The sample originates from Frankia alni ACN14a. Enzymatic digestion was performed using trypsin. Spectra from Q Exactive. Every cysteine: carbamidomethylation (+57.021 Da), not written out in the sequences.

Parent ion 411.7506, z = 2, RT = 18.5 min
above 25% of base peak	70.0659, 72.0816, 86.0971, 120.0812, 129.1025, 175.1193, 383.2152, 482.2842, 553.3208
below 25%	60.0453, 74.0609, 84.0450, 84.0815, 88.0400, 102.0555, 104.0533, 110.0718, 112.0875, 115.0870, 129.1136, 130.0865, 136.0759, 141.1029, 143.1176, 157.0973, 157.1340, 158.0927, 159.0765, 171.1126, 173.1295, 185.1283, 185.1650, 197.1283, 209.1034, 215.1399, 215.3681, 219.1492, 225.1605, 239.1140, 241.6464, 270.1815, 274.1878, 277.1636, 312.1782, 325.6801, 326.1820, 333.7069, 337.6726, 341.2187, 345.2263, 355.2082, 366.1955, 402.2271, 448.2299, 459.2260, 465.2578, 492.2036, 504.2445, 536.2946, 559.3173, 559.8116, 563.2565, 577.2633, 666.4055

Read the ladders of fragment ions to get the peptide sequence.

For precursor m/z 411.7506 and charge 2+: neutral mass 821.487 Da.

Reading from the C-terminal end, the y series starts at water plus a proton (19.018):
y1 175.1193: +156.1015 = R
y2 312.1782: +137.0589 = H
y3 383.2152: +71.0370 = A
y4 482.2842: +99.0690 = V
y5 553.3208: +71.0366 = A
y6 666.4055: +113.0847 = L/I
Subtracting the last y ion from MH+: 156.09 = a gap that could be R, or G + V

b series, read from the N-terminus, starting from a proton (1.007):
b(n) 157.0973: +156.0900 = a gap that could be R, or G + V
b(n) 270.1815: +113.0842 = L/I
b(n) 341.2187: +71.0372 = A

That gives [156.0900 Da]LAVAHR; these steps do not settle the rest. Leu and Ile weigh the same, so both are written L.

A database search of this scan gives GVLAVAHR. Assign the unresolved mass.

The gap of 156.0900 is GV, calculated 156.090.
Peptide mass: 821.487 Da (calculated).

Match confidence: 0.99
Peak assignments:
ion	m/z
imm(L/I)	86.0971
a2	129.1025
y1	175.1193
y5	553.3208
y4	482.2842
imm(V)	72.0816
y3	383.2152
b2	157.0973
b3	270.1815
imm(H)	110.0718
internal-LA	185.1283
internal-LA-CO	157.1340
y6	666.4055
y6^2+	333.7069
internal-AV-CO	143.1176
imm(R-NH3)	112.0875
y2	312.1782
internal-AV	171.1126
y1-NH3	158.0927
y5^2+	277.1636
b4	341.2187
y4^2+	241.6464
imm(R)	129.1136
internal-AH	209.1034
y5-NH3	536.2946
y4-NH3	465.2578